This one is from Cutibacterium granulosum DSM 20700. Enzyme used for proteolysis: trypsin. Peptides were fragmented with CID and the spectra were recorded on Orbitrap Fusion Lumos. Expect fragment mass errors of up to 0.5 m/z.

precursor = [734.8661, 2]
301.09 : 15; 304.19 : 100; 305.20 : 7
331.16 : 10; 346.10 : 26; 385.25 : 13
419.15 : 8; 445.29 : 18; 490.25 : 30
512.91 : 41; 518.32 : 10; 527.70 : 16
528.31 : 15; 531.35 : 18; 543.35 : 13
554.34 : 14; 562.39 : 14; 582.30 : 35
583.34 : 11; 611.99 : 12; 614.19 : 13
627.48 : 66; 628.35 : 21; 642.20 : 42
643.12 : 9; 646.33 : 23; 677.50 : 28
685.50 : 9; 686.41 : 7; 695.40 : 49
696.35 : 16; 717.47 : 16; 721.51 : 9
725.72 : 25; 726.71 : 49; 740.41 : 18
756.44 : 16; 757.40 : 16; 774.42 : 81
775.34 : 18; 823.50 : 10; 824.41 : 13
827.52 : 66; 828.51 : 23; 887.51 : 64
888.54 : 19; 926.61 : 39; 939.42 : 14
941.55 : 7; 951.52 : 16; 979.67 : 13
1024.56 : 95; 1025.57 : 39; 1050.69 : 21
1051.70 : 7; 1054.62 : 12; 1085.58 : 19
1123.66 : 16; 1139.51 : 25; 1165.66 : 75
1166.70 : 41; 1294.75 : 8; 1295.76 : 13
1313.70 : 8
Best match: DVMVHIQQVDER [99%]
Modifications: none
Chemical formula: C61H101N19O21S
Precursor mass error: +2.5 ppm
Matched intensity: 60%
Backbone bonds with an ion: 9 of 11
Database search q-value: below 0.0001
Ions assigned: 304.19 -> y_2, 419.15 -> y_3, 518.32 -> y_4, 646.33 -> y_5, 774.42 -> y_6, 887.51 -> y_7, 1024.56 -> y_8, 512.91 -> y_8++, 1123.66 -> y_9, 562.39 -> y_9++, 346.10 -> b_3, 445.29 -> b_4, 582.30 -> b_5, 695.40 -> b_6, 823.50 -> b_7, 951.52 -> b_8, 1050.69 -> b_9, 1165.66 -> b_10, 1294.75 -> b_11, 756.44 -> y_6-H2O, 554.34 -> a_5, 677.50 -> y_11++ or b_6-H2O, 726.71 -> prec-NH3++, 583.34 -> b_5 13C, 696.35 -> b_6 13C, 775.34 -> y_6 13C, 888.54 -> y_7 13C, 1025.57 -> y_8 13C, 1051.70 -> b_9 13C, 1166.70 -> b_10 13C